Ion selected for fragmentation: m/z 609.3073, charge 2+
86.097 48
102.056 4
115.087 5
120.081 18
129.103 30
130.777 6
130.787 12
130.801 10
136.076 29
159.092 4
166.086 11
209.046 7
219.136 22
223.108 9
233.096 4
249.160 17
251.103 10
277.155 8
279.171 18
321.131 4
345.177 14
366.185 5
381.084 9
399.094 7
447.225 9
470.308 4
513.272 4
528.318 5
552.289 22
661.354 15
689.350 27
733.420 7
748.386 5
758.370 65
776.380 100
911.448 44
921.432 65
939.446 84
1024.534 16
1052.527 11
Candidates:
1. SPRPNHSYIF: near certain
Mods: none | Chemical formula: C56H80N16O15 | Monoisotopic mass: 1216.5989 Da | Precursor mass error: +0.9 ppm | Explained intensity: 80% | Cleavages seen: 5 of 9 | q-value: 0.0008 | From protein: Protein FAM117A (FAM117A, Q9C073) | Location: 327-336 | Species: Homo sapiens | Measured neutral mass: 1216.600 Da | Order not fixed by the main ion series: S1-N5
Fragment matches: {"86.097": "Imm-L/I", "120.081": "Imm-F", "136.076": "Imm-Y", "166.086": "y1", "223.108": "internal SY-CO", "249.160": "internal YI-CO", "251.103": "internal SY", "277.155": "internal YI", "279.171": "y2", "345.177": "b6(2+)", "552.289": "b5", "661.354": "a6", "689.350": "b6", "748.386": "a7", "758.370": "b7-H2O", "776.380": "b7", "911.448": "a8", "921.432": "b8-H2O", "939.446": "b8", "1024.534": "a9", "1052.527": "b9"}

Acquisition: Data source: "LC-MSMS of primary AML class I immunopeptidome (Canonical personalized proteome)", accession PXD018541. The material is from Homo sapiens. Sample conditions: material: leukemic blasts; clinical group: acute myeloid leukemia; extract: MHC class I peptides. The peptides went into the measurement without being digested by a protease. Instrument of acquisition: Q Exactive HF.